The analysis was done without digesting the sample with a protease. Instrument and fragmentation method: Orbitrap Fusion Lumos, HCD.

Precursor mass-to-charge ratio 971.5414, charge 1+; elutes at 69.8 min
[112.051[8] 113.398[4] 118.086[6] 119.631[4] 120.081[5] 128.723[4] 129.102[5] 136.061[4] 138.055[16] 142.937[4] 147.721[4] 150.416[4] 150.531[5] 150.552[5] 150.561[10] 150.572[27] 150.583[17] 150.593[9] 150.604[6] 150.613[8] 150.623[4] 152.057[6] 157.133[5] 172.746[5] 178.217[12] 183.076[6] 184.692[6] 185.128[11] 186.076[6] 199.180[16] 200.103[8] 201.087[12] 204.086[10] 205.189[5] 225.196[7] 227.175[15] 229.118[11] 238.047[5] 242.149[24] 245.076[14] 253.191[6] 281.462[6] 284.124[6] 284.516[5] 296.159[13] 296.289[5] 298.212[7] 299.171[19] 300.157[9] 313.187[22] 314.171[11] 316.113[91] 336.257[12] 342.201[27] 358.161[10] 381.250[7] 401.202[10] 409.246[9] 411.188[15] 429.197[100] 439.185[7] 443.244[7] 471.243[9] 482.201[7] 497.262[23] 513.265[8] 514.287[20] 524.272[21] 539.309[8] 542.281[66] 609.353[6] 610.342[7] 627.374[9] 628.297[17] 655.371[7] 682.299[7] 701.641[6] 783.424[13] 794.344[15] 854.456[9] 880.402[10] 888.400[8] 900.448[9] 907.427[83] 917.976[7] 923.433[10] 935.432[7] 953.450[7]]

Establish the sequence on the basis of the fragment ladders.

Neutral mass 970.534 Da (precursor m/z 971.5414, 1+).

b ions read from the N-terminal end; the starting point is a proton (1.007):
b2 227.175: +226.168 = a mass that would fit L/I + L/I
b3 342.201: +115.026 = D
b4 471.243: +129.042 = E
b5 542.281: +71.038 = A
b6 655.371: +113.090 = L/I
b7 783.424: +128.053 = Q
b8 854.456: +71.032 = A
From the last b ion to the whole peptide (MH+, less water): 99.07 = V

Combined: [226.168]DEALQAV. These steps give only the mass of each gap. Read L as L or I.

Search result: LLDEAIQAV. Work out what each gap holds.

LL weighs 226.168, for the gap of 226.168.
Peptide mass: 970.534 Da (calculated).

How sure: firm
Identified fragments: 118.086 y1, 199.180 a2, 227.175 b2, 299.171 y3-H2O, 342.201 b3, 471.243 b4, 514.287 a5, 524.272 b5-H2O, 542.281 b5, 627.374 a6, 655.371 b6, 783.424 b7, 854.456 b8